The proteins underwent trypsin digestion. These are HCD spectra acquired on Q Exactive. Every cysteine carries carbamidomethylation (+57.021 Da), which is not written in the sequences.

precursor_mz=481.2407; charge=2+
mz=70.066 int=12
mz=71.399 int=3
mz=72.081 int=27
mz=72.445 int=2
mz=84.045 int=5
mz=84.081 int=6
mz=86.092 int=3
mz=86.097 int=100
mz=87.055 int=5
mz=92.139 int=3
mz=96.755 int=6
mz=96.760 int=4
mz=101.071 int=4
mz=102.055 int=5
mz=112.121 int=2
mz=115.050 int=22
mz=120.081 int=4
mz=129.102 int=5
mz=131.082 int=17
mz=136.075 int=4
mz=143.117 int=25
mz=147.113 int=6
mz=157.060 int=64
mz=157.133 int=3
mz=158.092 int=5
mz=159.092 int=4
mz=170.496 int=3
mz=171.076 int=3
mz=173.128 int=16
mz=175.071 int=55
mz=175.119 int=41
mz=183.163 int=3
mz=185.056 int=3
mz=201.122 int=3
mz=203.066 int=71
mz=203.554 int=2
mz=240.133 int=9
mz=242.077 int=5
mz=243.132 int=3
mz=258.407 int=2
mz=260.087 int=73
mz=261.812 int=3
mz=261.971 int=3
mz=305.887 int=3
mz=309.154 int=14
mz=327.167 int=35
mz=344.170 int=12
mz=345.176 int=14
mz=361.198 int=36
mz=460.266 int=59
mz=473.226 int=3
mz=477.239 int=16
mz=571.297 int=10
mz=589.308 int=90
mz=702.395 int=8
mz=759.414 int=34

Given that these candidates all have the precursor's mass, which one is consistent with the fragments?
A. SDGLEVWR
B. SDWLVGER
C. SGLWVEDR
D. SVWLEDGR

SDGLEVWR (A). Counting the matched b and y ions gives 8 for A, 3 for B, 1 for C and 1 for D.

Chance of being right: 99%
Explained peaks:
ion	m/z
imm L/I	86.10
y4	589.31
b3	260.09
b2	203.07
y3	460.27
a2	175.07
y1	175.12
y2	361.20
y6	759.41
imm V	72.08
y2-NH3	344.17
y4-H2O	571.30
y5	702.40
imm E	102.06
imm E-H2O	84.05
b3-H2O	242.08
y1-NH3	158.09
imm W	159.09
int LE	243.13
b2-H2O	185.06